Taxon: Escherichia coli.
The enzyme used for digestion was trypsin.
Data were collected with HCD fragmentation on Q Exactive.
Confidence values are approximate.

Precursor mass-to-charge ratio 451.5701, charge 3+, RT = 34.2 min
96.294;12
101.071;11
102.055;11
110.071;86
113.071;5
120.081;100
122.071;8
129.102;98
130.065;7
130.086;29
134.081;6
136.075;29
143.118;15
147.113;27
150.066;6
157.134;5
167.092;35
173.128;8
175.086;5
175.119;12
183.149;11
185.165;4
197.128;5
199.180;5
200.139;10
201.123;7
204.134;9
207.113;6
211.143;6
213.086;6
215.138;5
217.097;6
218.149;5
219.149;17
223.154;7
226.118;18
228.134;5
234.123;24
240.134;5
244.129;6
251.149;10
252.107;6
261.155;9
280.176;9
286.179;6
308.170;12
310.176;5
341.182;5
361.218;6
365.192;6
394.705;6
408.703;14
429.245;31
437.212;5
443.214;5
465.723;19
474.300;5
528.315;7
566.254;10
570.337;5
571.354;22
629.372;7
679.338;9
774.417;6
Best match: [+57.0215]-HLEELHNLYK
Confidence: 40%
Alternatives: H[+57.0215]LEELHNLYK, 20%; HLE[+57.0215]ELHNLYK, 10%
The doubt is over which residue is modified.
Fragment assignments under the best match: 102.055: Imm-E | 110.071: Imm-H | 129.102: y1-18 | 130.086: y1-17 | 136.075: Imm-Y | 147.113: y1 | 167.092: a1 | 280.176: a2 | 308.170: b2 | 310.176: y2 | 365.192: internal LHN | 408.703: b6^2 | 437.212: b3 | 465.723: b7^2 | 566.254: b4 | 679.338: b5